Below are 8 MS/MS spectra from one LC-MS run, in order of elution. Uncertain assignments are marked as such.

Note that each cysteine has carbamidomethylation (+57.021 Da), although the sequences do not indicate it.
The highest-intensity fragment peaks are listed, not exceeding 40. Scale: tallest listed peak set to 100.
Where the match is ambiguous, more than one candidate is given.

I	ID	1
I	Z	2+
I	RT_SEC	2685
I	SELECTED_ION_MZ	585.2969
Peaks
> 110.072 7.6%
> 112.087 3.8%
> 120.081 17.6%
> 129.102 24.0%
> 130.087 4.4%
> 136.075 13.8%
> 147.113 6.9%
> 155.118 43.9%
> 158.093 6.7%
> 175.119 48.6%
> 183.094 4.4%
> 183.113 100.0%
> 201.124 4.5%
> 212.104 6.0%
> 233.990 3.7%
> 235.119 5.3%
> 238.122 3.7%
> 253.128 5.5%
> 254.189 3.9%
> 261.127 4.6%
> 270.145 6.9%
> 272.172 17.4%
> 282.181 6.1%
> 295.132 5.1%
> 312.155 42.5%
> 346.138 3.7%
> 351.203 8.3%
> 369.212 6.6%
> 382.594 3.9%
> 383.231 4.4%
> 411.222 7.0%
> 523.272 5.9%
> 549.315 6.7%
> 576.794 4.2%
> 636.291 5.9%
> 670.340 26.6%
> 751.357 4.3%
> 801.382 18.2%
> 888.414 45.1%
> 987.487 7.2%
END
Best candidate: (+26)-VGVSMFNRPH (confidence 80%); or something unlisted (confidence 20%)
Interpreted peaks:
ion	m/z
b2	183.11
y7	888.41
a2	155.12
y5	670.34
y6	801.38
imm F	120.08
b4-H2O	351.20
imm H	110.07
y8	987.49
b4	369.21
b3	282.18
y4	523.27
y2	253.13
y2-H2O	235.12
a3	254.19
imm R-NH3	112.09

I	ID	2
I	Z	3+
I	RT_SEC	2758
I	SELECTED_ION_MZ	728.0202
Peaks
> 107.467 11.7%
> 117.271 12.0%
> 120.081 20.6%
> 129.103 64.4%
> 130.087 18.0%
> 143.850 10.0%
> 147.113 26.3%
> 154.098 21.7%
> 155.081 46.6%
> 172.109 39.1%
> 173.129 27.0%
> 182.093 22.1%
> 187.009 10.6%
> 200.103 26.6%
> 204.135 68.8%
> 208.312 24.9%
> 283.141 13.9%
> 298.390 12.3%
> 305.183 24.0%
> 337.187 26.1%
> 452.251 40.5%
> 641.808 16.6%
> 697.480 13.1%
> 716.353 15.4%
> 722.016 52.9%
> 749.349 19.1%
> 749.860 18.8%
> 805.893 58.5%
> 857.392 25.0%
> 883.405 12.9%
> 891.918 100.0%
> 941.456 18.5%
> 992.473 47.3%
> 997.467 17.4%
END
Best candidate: QATVGDINTERP(ox)GM(ox)LDFTGK (confidence 70%); or something unlisted (confidence 30%)
Interpreted peaks:
ion	m/z
y16++	891.92
y2	204.14
y1-H2O	129.10
y14++	805.89
precursor-H2O+++	722.02
y4	452.25
a2	172.11
b2	200.10
y1	147.11
b16-NH3++	857.39
y3	305.18
b2-H2O	182.09
imm F	120.08
y13++	749.35
y17++	941.46
y1-NH3	130.09
y9	997.47
y11++	641.81
b3-H2O	283.14

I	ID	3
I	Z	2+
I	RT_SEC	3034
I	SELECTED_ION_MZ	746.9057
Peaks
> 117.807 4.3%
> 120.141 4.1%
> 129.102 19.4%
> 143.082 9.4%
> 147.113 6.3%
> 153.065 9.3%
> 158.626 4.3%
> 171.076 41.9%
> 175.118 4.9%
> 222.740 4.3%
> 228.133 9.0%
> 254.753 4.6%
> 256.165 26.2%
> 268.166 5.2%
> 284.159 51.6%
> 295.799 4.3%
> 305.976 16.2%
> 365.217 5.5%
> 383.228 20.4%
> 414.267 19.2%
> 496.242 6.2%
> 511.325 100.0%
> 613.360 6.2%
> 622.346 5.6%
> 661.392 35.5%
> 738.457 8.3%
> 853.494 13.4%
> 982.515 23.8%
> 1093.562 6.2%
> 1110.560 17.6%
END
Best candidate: (ac)-AGIVQEDVQPPGLK (confidence 85%); or something unlisted (confidence 15%)
Chemical formula: C66H109N17O22
Organism: Homo sapiens
Interpreted peaks:
ion	m/z
y5	511.33
b3	284.16
b2	171.08
a3	256.17
y9	982.52
b4	383.23
y1-H2O	129.10
y4	414.27
y10	1110.56
y8	853.49
a2	143.08
b2-H2O	153.07
int VQ	228.13
y7	738.46
y1	147.11
y10-NH3	1093.56
y6-NH3	622.35
b4-H2O	365.22
int PGL	268.17

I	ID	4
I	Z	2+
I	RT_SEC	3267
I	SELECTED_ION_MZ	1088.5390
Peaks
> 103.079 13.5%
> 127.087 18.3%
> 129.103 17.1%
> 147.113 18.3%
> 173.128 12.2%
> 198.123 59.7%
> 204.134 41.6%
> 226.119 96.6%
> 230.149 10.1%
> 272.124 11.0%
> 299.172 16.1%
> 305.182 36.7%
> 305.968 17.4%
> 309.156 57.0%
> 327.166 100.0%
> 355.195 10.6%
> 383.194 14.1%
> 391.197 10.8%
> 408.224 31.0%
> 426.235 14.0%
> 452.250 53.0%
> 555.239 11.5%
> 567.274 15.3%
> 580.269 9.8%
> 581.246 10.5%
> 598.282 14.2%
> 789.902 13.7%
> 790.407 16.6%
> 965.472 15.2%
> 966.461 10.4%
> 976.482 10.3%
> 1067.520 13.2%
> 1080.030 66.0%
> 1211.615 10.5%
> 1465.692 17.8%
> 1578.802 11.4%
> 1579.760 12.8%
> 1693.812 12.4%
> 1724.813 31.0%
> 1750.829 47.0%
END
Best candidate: (+26)-QATVGDINTERPGMLDFTGK (confidence 90%)
Organism: Homo sapiens
Interpreted peaks:
ion	m/z
b3	327.17
b2	226.12
precursor-NH3++	1080.03
a2	198.12
b3-H2O	309.16
y4	452.25
y16	1750.83
y2	204.13
y3	305.18
b4-H2O	408.22
b16	1724.81
a1	127.09
y1	147.11
y13	1465.69
y1-H2O	129.10
y14++ isotope	790.41
a3	299.17
y5	567.27
y9	965.47
b6	598.28
b4	426.24
y14++	789.90
y15	1693.81
y14	1578.80
int VGD	272.12
b11	1211.62
b6-H2O	580.27

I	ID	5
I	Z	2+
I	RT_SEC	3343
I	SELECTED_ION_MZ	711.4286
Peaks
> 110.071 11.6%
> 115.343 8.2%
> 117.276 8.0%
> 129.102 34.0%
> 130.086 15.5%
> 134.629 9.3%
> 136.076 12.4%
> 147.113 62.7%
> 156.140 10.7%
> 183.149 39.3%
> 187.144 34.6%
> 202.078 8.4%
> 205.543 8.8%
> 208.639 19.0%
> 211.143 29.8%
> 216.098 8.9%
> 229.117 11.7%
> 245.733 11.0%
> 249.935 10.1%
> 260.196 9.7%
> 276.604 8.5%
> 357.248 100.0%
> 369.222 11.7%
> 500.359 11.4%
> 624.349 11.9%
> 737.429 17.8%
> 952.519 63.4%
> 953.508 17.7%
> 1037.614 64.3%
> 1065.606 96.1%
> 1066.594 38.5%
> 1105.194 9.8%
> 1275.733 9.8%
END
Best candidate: (+26)-RAQEILSQLPIK (confidence 55%); or something unlisted (confidence 45%)
Interpreted peaks:
ion	m/z
y3	357.25
b9	1065.61
a9	1037.61
b8	952.52
y1	147.11
int LP-CO	183.15
y1-H2O	129.10
int LP	211.14
b6	737.43
y1-NH3	130.09
b5	624.35
b6++	369.22
b11	1275.73
y2	260.20
int SQ	216.10

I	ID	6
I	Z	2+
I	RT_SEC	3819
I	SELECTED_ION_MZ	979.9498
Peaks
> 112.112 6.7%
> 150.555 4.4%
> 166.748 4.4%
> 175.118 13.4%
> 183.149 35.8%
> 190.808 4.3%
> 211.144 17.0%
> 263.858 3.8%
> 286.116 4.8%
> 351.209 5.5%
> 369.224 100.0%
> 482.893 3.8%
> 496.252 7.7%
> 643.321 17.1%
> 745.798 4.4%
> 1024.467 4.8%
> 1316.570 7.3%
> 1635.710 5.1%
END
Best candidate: (+26)-ALGNNFYEYYVDDPPR (confidence 40%); or something unlisted (confidence 60%)
Interpreted peaks:
ion	m/z
y3	369.22
a2	183.15
b6	643.32
b2	211.14
y1	175.12
b5	496.25
y10	1316.57
int GNN	286.12
y8	1024.47

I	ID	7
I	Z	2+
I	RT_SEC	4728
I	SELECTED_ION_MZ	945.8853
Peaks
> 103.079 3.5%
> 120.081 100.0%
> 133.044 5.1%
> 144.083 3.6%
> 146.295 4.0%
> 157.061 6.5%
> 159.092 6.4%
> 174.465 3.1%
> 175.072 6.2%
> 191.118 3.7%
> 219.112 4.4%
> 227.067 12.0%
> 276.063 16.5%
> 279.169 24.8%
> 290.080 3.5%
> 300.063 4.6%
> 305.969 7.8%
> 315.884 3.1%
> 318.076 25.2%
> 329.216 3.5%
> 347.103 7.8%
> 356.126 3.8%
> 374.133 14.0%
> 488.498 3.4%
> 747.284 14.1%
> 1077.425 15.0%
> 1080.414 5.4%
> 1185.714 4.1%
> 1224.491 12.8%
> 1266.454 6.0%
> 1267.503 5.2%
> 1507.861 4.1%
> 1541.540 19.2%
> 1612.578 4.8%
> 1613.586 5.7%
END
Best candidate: (ac)-DCFGCLREWCDAFL (confidence 35%); or something unlisted (confidence 65%)
Interpreted peaks:
ion	m/z
imm F	120.08
b2	318.08
y2	279.17
b11	1541.54
int CD	276.06
imm W	159.09
b12 isotope	1613.59
b8	1080.41
imm C(cam)	133.04
b12	1612.58
b2-H2O	300.06
int AF	219.11
int AF-CO	191.12
a2	290.08

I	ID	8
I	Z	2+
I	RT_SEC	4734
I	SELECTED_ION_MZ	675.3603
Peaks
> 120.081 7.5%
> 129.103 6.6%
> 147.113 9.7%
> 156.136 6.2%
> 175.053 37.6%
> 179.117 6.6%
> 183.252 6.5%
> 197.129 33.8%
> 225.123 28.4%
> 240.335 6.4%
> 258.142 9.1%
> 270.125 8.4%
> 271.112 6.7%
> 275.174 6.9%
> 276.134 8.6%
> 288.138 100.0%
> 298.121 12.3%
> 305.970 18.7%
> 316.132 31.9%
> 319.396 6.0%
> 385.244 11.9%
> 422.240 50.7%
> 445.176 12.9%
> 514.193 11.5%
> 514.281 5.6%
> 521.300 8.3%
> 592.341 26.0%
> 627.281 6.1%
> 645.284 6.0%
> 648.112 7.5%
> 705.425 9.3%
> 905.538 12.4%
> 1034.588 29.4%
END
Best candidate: (ac)-CIESLIAVFQK (confidence 90%)
Chemical formula: C61H100N14O18S
Organism: Homo sapiens
Interpreted peaks:
ion	m/z
a2	288.14
y3	422.24
a1	175.05
b2	316.13
y9	1034.59
y5	592.34
b3	445.18
y8	905.54
b2-H2O	298.12
int SLIA	385.24
b4-H2O	514.19
y1	147.11
y6	705.43
y2-NH3	258.14
int FQ	276.13
y4	521.30
imm F	120.08
y2	275.17
y1-H2O	129.10
b5-H2O	627.28
b5	645.28

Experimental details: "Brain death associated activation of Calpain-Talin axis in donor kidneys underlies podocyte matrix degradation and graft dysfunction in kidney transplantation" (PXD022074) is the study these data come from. Organism(s): Homo sapiens. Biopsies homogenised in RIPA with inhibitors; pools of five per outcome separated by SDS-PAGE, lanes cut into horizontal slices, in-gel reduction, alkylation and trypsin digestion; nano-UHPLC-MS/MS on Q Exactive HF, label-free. The sample: run type: fraction series; material: kidney cortex biopsy, pooled; fraction: gel slice 24. Proteins were digested with trypsin. Spectra from Q Exactive HF.